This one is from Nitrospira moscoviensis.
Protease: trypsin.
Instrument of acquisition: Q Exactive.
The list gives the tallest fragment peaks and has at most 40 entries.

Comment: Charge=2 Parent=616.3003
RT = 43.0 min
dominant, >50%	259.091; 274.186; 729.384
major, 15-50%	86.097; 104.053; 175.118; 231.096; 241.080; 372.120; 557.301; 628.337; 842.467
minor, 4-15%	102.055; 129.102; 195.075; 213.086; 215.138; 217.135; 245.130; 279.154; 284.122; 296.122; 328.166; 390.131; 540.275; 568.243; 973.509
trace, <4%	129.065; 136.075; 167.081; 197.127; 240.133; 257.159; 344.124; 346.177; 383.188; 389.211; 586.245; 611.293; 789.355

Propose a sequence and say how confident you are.
EEMLTAPADVR, high

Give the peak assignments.
- imm. L/I, 86.097
- a1, 102.055
- imm. M, 104.053
- y1, 175.118
- internal LT-H2O, 197.127
- internal LT, 215.138
- internal ML-CO, 217.135
- a2, 231.096
- internal APA, 240.133
- b2-H2O, 241.080
- internal ML, 245.130
- y2-NH3, 257.159
- b2, 259.091
- y2, 274.186
- y5^2, 279.154
- internal PAD, 284.122
- internal MLT-H2O, 328.166
- internal MLT, 346.177
- b3-H2O, 372.120
- internal PADV, 383.188
- y3, 389.211
- b3, 390.131
- y5-NH3, 540.275
- y5, 557.301
- b5-H2O, 586.245
- y6, 628.337
- y7, 729.384
- y8, 842.467
- y9, 973.509

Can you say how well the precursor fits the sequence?
The error is -4.4 ppm, given a calculated m/z of 616.3030.

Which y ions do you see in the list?
y1, y2, y3, y5, y6, y7, y8 and y9.

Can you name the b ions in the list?
b2 and b3.